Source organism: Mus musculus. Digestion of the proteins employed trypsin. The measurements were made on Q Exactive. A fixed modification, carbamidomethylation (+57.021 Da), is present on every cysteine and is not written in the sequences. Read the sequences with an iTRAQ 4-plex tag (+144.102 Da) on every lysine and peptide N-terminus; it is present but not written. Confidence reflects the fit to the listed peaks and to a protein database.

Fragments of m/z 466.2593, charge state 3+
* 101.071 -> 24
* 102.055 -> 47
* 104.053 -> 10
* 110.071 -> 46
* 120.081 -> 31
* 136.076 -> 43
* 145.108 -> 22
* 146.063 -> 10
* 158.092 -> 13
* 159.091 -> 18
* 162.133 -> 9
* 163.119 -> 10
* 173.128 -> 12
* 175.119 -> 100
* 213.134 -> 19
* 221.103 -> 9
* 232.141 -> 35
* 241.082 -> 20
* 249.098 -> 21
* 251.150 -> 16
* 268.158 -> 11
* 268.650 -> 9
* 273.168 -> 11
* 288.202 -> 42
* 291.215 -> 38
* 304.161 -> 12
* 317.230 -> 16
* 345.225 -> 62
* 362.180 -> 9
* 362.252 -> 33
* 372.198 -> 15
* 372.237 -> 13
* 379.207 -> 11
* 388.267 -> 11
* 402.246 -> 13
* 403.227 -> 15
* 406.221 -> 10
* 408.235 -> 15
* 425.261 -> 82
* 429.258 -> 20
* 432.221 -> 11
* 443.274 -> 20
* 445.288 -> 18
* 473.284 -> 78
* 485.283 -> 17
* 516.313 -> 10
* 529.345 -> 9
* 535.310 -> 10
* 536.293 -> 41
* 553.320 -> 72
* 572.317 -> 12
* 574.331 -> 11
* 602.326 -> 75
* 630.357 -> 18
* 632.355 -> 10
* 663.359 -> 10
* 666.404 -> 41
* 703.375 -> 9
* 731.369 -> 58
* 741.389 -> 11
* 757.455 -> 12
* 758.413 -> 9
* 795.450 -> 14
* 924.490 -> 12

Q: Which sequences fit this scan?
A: SIQEELQHLR
Estimated probability: 0.99

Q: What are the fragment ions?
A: y1 = 175.119; y3 = 425.261; b3 = 473.284; b4 = 602.326; y4 = 553.320; b2 = 345.225; b5 = 731.369; immonium E = 102.055; immonium H = 110.071; y2 = 288.202; y4-NH3 = 536.293; y5 = 666.404; b1 = 232.141; immonium Q = 101.071; cleaved tag = 145.108; y3(2+) = 213.134; a3 = 445.288; int HL = 251.150; a2 = 317.230; y3-NH3 = 408.235; y6 = 795.450; y1-NH3 = 158.092; y7 = 924.490; int LQH = 379.207; a4 = 574.331; y4-H2O = 535.310; a5 = 703.375; y4-NH3(2+) = 268.650

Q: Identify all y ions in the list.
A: y1, y2, y3, y4, y5, y6 and y7.